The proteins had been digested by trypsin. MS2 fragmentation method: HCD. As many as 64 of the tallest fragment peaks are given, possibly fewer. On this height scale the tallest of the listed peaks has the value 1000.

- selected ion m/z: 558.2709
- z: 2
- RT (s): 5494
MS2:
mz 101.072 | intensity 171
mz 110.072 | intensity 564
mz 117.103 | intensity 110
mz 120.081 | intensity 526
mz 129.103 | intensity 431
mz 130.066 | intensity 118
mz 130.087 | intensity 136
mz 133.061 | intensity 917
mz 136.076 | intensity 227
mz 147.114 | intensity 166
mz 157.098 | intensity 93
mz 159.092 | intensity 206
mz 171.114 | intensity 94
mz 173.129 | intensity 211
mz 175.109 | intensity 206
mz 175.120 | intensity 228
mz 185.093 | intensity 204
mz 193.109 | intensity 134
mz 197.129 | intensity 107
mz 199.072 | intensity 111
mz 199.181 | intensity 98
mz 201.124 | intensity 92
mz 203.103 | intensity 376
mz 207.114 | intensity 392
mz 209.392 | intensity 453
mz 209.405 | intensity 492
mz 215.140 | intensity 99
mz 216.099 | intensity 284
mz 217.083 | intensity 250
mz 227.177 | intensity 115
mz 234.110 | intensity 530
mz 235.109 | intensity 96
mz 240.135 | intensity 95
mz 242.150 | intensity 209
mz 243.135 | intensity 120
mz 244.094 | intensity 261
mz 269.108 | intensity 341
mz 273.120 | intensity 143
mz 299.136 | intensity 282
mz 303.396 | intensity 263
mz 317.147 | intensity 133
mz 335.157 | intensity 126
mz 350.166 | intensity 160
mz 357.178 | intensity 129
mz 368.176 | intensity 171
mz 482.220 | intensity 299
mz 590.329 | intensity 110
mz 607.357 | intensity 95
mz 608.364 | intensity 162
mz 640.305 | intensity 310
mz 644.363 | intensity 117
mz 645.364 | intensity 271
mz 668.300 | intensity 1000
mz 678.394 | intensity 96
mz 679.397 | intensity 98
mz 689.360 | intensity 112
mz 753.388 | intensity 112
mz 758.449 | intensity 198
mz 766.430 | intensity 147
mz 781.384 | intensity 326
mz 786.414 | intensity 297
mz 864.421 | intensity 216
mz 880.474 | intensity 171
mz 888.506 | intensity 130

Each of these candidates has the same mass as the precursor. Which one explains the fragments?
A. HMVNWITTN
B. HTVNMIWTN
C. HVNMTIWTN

Option A, HMVNWITTN. The number of matched b and y ions is 8 for A, 2 for B and 3 for C.

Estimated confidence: 0.99
Fragment assignments: 133.06 -> y1, 234.11 -> y2, 335.16 -> y3, 269.11 -> b2, 368.18 -> b3, 482.22 -> b4, 668.30 -> b5, 781.38 -> b6, 216.10 -> y2-18, 217.08 -> y2-17, 317.15 -> y3-18, 350.17 -> b3-18, 864.42 -> b7-18, 640.31 -> a5, 753.39 -> a6, 110.07 -> immonium H, 159.09 -> immonium W